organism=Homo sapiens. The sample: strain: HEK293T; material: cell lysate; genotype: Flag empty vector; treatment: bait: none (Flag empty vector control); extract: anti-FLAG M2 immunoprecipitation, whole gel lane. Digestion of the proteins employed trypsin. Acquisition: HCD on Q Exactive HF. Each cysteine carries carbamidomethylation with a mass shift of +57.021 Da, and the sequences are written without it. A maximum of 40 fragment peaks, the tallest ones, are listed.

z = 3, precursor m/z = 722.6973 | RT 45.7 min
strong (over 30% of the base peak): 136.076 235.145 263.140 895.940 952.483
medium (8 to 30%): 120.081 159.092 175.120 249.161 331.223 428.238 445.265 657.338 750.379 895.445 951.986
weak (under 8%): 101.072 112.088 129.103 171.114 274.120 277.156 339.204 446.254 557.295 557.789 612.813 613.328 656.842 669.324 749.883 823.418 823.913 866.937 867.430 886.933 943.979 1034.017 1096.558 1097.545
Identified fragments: y1+ at 175.12 | y2+ at 331.22 | y3+ at 445.27 | y9++ at 557.79 | y11++ at 657.34 | y12++ at 750.38 | y13++ at 823.91 | y14++ at 867.43 | y15++ at 895.94 | y16++ at 952.48 | y17++ at 1034.02 | b2+ at 263.14 | y3-NH3+ at 428.24 | y9-H2O+ at 1096.56 | y9-NH3+ at 1097.55 | y10-H2O++ at 612.81 | y15-H2O++ at 886.93 | a2+ at 235.15 | IG internal at 171.11 | YI-CO internal at 249.16 | YI internal at 277.16 | QPL internal at 339.20 | Q immonium at 101.07 | R-NH3 immonium at 112.09 | F immonium at 120.08 | Y immonium at 136.08 | W immonium at 159.09
Ranking:
#1 VYIGSFWAQPLQN[+0.9840]TDNRR 50%
#2 VYIGSFWAQPLQNTDN[+0.9840]RR 40%
#3 VYIGSFWAQPLQ[+0.9840]NTDNRR 5%
Positional isomers that this scan does not fully resolve.
Source protein: EH domain-containing protein 4 (EHD4, Q9H223)
Protein positions: 255-272
Neutral mass: 2165.070 Da